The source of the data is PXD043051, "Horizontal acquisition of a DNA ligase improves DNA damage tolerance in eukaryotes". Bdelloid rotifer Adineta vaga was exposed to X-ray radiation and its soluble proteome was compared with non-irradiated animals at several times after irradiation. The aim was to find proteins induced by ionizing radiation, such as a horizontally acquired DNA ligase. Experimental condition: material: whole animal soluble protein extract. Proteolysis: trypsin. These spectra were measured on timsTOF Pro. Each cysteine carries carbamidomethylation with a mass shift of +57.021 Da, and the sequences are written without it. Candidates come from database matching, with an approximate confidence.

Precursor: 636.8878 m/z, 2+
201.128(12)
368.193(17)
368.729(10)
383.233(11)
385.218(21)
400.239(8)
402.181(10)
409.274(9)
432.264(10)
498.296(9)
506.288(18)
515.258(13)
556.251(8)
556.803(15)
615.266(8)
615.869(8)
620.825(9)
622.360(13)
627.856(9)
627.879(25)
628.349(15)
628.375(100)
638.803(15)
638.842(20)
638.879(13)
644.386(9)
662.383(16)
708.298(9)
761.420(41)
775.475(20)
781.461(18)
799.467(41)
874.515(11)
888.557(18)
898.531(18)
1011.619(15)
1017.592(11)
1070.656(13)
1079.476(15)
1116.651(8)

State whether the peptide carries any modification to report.
No modifications to list.

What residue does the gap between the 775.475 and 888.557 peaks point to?
The residue matching the gap of 113.082 is leucine or isoleucine (L/I), residue mass 113.084.

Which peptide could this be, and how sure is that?
RVELLSTVISR (confidence 99%)

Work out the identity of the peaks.
662.383	y6
775.475	y7 +L
888.557	y8 +L
1017.592	y9 +E
1116.651	y10 +V
385.218	b3 +RVE
498.296	b4 +L
799.467	b7 +LST
400.239	b7++
898.531	b8 +V
1011.619	b9 +I
368.193	b3-NH3
781.461	b7-H2O
627.879	precursor-H2O++
628.375	precursor-NH3++

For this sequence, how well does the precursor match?
The theoretical m/z is 636.8853, which gives an error of +3.9 ppm.

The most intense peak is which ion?
That's precursor-NH3++ at m/z 628.375, in other words the whole peptide after loss of ammonia.

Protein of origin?
Glycerol-3-phosphate dehydrogenase [NAD(+)] (XAT740_LOCUS2355, A0A813S0G9, Adineta ricciae), residues 131 to 141 (shared; other genes: 2).